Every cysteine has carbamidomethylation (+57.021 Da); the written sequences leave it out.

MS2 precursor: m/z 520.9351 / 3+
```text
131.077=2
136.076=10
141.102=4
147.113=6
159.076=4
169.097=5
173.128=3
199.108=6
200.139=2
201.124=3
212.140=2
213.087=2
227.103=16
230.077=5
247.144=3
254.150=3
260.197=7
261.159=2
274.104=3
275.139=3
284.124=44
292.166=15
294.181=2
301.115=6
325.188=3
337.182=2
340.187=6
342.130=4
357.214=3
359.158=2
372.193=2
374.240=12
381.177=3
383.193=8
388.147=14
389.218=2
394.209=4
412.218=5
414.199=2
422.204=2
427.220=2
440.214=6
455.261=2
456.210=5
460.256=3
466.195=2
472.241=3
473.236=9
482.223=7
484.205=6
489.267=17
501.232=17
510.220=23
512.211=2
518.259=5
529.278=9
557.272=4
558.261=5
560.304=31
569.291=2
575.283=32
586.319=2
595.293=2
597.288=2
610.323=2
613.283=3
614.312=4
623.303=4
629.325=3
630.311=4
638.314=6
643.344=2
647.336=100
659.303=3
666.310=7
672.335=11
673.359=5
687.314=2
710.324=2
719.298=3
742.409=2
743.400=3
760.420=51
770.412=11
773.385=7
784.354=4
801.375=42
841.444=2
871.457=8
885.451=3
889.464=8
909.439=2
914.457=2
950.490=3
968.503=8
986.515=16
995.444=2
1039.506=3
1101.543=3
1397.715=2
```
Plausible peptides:
  YKPADPELSADNIK - 99%
Modifications: none | Elemental formula: C69H109N17O24 | Calculated mass: 1559.7831 Da | Protein match: protein disulfide-isomerase (g.27570, A0A1B6G600) | Protein positions: 59-72 | Precursor neutral mass: 1559.783 Da | Order not shown by the fragments: none
Marked peaks: 147.113 (y(1)); 260.197 (y(2)); 374.240 (y(3)); 489.267 (y(4)); 560.304 (y(5)); 647.336 (y(6)); 760.420 (y(7)); 889.464 (y(8)); 986.515 (y(9)); 1101.543 (y(10)); 1397.715 (y(13)); 292.166 (b(2)); 389.218 (b(3)); 460.256 (b(4)); 575.283 (b(5)); 672.335 (b(6)); 801.375 (b(7)); 914.457 (b(8)); 357.214 (y(3)-NH3); 472.241 (y(4)-NH3); 629.325 (y(6)-H2O); 630.311 (y(6)-NH3); 742.409 (y(7)-H2O); 743.400 (y(7)-NH3); 871.457 (y(8)-H2O); 968.503 (y(9)-H2O); 275.139 (b(2)-NH3); 372.193 (b(3)-NH3); 557.272 (b(5)-H2O); 558.261 (b(5)-NH3); 784.354 (b(7)-NH3); 773.385 (a(7)); 141.102 (internal-PA-CO); 159.076 (internal-SA); 169.097 (internal-PA); 173.128 (internal-LS-CO); 199.108 (internal-PE-CO); 201.124 (internal-LS); 213.087 (internal-DP); 227.103 (internal-PE); 230.077 (internal-DN); 274.104 (internal-SAD); 284.124 (internal-PAD); 301.115 (internal-ADN); 340.187 (internal-PEL); 342.130 (internal-DPE); 381.177 (internal-PADP); 388.147 (internal-SADN); 412.218 (internal-KPAD); 414.199 (internal-ADNI); 427.220 (internal-PELS); 510.220 (internal-PADPE); 613.283 (internal-PELSAD); 623.303 (internal-PADPEL); 136.076 (Y immonium)

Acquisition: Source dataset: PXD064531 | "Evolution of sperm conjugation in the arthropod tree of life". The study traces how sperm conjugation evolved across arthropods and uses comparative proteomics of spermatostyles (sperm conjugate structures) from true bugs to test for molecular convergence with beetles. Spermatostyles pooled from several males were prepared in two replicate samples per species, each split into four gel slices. Recorded for this sample: organism: Cuerna striata; material: spermatostyles (pooled from several males); extract: SDS-PAGE gel slice, in-gel tryptic digest; fraction: gel slice 3. Digestion was done with trypsin. MS used: Orbitrap Fusion Lumos.